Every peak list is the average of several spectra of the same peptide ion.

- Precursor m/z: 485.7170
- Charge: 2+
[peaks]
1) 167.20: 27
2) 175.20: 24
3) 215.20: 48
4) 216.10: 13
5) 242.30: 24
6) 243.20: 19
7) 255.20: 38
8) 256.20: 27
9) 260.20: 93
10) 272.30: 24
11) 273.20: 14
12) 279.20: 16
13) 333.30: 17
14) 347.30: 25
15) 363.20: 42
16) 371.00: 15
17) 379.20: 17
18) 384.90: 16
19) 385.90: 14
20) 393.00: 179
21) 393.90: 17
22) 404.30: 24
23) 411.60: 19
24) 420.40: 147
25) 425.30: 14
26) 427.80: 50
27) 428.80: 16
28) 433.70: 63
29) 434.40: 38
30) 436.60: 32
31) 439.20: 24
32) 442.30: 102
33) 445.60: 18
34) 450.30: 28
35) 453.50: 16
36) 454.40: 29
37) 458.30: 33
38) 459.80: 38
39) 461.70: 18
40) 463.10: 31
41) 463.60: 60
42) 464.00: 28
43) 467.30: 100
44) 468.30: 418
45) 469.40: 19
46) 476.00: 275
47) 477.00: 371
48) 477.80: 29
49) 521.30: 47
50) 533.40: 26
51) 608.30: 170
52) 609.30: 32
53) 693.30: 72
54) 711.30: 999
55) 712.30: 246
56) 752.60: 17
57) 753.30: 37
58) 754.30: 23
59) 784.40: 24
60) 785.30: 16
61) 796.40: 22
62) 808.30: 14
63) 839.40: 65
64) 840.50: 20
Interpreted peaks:
- 175.20: y1
- 242.30: b2-H2O
- 260.20: b2
- 363.20: b3
- 420.40: y7^2
- 434.40: y3
- 450.30: b4
- 477.00: p-H2O^2
- 521.30: y4
- 608.30: y5
- 609.30: y5 iso1
- 693.30: y6-H2O
- 711.30: y6
- 712.30: y6 iso1
- 796.40: b7
- 839.40: y7
- 840.50: y7 iso1
Proposed sequence: MKCSSMQR, very high
Modifications: none
Formula: C36H67N13O12S3
Calculated mass: 969.4194 Da
Explained intensity: 53%
Backbone bonds with an ion: 6 of 7

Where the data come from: In terms of species, the sample is from Rattus norvegicus. Fragmentation used: CID. Fragments were measured at unit resolution, so match them within 0.5 m/z.